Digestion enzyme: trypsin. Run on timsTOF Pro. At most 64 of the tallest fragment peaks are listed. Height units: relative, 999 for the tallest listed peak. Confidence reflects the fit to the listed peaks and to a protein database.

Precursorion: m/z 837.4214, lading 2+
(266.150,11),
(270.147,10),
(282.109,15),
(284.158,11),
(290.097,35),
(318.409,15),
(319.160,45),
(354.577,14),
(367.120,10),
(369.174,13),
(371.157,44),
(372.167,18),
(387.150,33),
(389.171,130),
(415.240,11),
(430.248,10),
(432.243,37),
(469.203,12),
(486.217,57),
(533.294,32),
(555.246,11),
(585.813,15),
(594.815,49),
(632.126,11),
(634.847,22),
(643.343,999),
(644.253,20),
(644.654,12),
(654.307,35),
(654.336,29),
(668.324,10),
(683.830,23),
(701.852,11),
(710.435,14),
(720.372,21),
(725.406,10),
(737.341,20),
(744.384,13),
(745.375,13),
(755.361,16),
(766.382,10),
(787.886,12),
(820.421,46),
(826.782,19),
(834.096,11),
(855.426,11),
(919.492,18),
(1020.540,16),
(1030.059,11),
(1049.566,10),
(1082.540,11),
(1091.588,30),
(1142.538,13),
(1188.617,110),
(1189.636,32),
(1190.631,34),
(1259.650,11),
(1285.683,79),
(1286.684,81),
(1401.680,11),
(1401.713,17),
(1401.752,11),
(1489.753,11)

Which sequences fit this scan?
VSSDPPATVTWTLN[+0.9840]GK - probable, 95%

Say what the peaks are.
{"643.343": "y12²⁺", "389.171": "b4", "1188.617": "y11", "1286.684": "y12 M+1", "1285.683": "y12", "486.217": "b5", "594.815": "y11²⁺", "820.421": "y7", "319.160": "y3", "371.157": "b4-H2O", "432.243": "y4", "290.097": "int. SSD", "654.307": "b7", "387.150": "int. SSDP", "533.294": "y5", "1091.588": "y10", "737.341": "b8-H2O", "919.492": "y8", "755.361": "b8", "1020.540": "y9", "585.813": "y11-H2O²⁺", "744.384": "y14²⁺", "787.886": "y15²⁺", "266.150": "int. PPA", "270.147": "int. PAT"}

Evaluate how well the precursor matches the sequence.
Referenced to the computed m/z of 837.4227, the error is -1.5 ppm.

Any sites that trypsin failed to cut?
No missed cleavages.

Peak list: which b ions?
b4, b5, b7 and b8.